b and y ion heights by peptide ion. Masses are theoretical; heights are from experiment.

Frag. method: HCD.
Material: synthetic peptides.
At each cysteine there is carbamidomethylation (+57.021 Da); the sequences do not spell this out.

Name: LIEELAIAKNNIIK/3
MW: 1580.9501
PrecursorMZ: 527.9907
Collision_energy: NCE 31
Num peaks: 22
147.113 32 y1
227.175 33 b2
260.197 15 y2
356.218 6 b3
373.281 5 y3
400.753 12 y7++
457.295 14 y8++
485.261 18 b4
487.324 16 y4
492.814 6 y9++
549.356 9 y10++
598.345 10 b5
613.877 5 y11++
669.382 34 b6
678.398 11 y12++
729.462 34 y6
734.940 9 y13++
782.466 3 b7
800.499 100 y7
913.583 47 y8
984.620 32 y9
1097.704 9 y10

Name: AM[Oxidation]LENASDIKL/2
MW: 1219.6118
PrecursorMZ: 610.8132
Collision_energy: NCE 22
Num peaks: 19
132.102 2 y1
219.080 83 b2
260.197 66 y2
332.164 27 b3
373.281 23 y3
461.206 20 b4
488.308 10 y4
501.777 4 y9++
545.266 13 b10++
575.340 16 y5
646.286 13 b6
646.377 11 y6
733.319 5 b7
760.420 34 y7
848.345 18 b8
889.463 43 y8
961.430 40 b9
1002.547 100 y9
1089.525 1 b10

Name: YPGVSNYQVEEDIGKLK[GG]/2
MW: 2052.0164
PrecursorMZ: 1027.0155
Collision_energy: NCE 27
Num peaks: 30
261.123 17 b2
261.156 60 y1
318.145 36 b3
374.240 94 y2
417.213 49 b4
502.335 33 y3
504.245 16 b5
559.356 100 y4
618.288 25 b6
672.440 71 y5
781.352 23 b7
787.467 30 y6
896.941 71 b16++
909.410 34 b8
916.510 34 y7
945.484 94 y16++
1008.479 38 b9
1045.552 70 y8
1137.521 16 b10
1144.621 52 y9
1266.564 12 b11
1272.679 31 y10
1381.591 42 b12
1435.743 26 y11
1494.675 20 b13
1549.786 19 y12
1551.696 10 b14
1636.818 43 y13
1679.791 13 b15
1792.875 16 b16

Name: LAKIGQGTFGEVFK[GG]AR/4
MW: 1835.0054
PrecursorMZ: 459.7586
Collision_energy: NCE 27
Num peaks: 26
175.119 7 y1
185.128 10 b2
244.651 4 y3++
246.156 22 y2
313.223 4 b3
318.185 30 y4++
367.719 15 y5++
390.208 3 y9+++
460.751 3 y7++
487.277 3 b10++
488.294 57 y3
534.285 10 y8++
551.302 3 y14+++
551.798 7 b11++
574.981 8 y15+++
611.388 3 b6
613.320 2 y10++
635.362 100 y4
705.860 4 y12++
734.431 25 y5
762.402 4 y13++
769.457 6 b8
863.473 5 y6
920.495 12 y7
973.547 5 b10
1102.589 5 b11